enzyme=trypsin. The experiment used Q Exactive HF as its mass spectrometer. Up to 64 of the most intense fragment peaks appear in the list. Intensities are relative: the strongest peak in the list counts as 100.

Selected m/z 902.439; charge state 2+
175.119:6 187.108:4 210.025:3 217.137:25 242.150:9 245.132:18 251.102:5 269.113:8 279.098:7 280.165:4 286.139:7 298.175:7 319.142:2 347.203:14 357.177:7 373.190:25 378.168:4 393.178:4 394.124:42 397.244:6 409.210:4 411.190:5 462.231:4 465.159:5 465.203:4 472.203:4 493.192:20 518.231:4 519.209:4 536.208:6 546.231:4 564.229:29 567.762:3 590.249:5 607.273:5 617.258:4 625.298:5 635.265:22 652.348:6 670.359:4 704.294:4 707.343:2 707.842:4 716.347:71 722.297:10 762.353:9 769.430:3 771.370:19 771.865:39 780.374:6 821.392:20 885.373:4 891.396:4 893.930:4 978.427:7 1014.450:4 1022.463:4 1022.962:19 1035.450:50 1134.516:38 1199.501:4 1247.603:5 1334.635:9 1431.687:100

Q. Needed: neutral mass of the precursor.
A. By the relation M = (m/z − 1.00728) × 2, M is 1802.863 Da.

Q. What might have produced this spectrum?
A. MLQPSIVGSEHYDTAR (99%)

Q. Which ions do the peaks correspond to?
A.
- y1, 175.119
- a2, 217.137
- internal LQ, 242.150
- b2, 245.132
- internal YD-CO, 251.102
- internal YD, 279.098
- internal PSI-H2O, 280.165
- internal PSI, 298.175
- y3, 347.203
- b3, 373.190
- internal PSIV, 397.244
- y4, 462.231
- y9++, 518.231
- y10++, 567.762
- y5, 625.298
- b6-H2O, 652.348
- b6, 670.359
- y13-H2O++, 707.343
- y13++, 716.347
- y6, 762.353
- b7, 769.430
- y14-H2O++, 771.370
- y14-NH3++, 771.865
- y14++, 780.374
- y7, 891.396
- p-NH3++, 893.930
- y8, 978.427
- y9, 1035.450
- y10, 1134.516
- y11, 1247.603
- y12, 1334.635
- y13, 1431.687

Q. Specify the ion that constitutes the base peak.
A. The ion at m/z 1431.687 is y13, corresponding to the last 13 residues (PSIVGSEHYDTAR), charge 1+.